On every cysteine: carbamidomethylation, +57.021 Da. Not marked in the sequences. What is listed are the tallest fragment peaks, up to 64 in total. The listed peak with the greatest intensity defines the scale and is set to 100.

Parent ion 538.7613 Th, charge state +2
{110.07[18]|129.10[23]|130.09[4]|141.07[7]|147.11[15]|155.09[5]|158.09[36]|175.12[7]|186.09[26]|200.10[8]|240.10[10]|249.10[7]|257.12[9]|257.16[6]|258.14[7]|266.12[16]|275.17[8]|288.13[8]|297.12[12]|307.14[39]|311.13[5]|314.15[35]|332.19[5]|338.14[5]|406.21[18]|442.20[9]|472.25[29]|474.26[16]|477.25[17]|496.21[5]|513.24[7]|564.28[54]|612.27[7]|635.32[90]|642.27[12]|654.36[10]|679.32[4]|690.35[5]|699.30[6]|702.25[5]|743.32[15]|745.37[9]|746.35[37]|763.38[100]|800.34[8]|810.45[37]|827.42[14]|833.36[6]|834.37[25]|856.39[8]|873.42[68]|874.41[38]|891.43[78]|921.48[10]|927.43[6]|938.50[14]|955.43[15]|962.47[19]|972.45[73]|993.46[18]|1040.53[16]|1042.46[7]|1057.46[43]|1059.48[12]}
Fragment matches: 129.10 y1-H2O, 130.09 y1-NH3, 147.11 y1, 158.09 a2, 186.09 b2, 200.10 int. AQ, 257.12 int. QQ, 258.14 int. SAV, 297.12 b3-NH3, 307.14 y2, 314.15 b3, 406.21 y3, 442.20 b4, 477.25 y4, 496.21 b5-NH3, 513.24 b5, 564.28 y5, 635.32 y6, 745.37 y7-H2O, 746.35 y7-NH3, 763.38 y7, 873.42 y8-H2O, 874.41 y8-NH3, 891.43 y8, 962.47 y9
Peptide matches:
1. NAQQASAVCK | 99%
Molecular formula: C42H73N15O16S
Calculated monoisotopic mass: 1075.5080 Da
Error: +0.0 ppm
Protein: T-cell surface glycoprotein CD5 (Cd5, P13379)
Protein positions: 72-81
Observed mass: 1075.508 Da
Residues the ladder does not order: none

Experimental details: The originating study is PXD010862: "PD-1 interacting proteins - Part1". Sample organism: Mus musculus. Sample details: material: CD4+ effector T cells; extract: Strep-Tactin affinity purification of PD-1 complexes. The protease used was trypsin. The peptides were measured on Orbitrap Fusion Lumos. Fragments with a clear isotope pattern were recalculated as singly charged ions.